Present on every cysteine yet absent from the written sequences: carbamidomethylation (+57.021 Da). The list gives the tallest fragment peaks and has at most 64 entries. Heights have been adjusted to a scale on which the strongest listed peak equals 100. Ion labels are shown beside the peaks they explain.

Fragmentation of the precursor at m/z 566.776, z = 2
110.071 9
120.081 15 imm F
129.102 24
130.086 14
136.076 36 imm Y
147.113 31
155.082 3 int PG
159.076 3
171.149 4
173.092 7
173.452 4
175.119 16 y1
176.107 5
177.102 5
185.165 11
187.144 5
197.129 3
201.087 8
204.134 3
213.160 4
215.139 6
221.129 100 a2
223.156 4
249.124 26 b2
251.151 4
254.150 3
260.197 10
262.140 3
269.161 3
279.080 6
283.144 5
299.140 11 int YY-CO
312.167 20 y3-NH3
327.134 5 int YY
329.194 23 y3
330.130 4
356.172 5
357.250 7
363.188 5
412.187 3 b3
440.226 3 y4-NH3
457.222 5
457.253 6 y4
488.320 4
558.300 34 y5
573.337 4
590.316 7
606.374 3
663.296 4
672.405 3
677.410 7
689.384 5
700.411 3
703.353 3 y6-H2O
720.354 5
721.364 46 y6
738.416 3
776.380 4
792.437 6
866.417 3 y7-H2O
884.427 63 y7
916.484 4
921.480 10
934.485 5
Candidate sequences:
- TFYYTQPGR: almost certain
Formula: C53H73N13O15
Matched intensity: 59%
Bond coverage: 6 of 8
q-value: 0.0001
Protein match: Methyltransferase domain protein (HMPREF0397_0624, D5RBN9)
Residues: 26-34
Species: Fusobacterium nucleatum
Measured neutral mass: 1131.537 Da

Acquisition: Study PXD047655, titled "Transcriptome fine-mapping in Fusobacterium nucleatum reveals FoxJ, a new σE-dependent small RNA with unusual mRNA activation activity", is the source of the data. Biological source: Fusobacterium nucleatum subsp. nucleatum ATCC 23726. Conditions of this sample: strain: ATCC 23726; material: cells; genome: NZ_CP028109.1. Protease for the digest: trypsin. Instrument used: Orbitrap Fusion. Fragmentation used: HCD.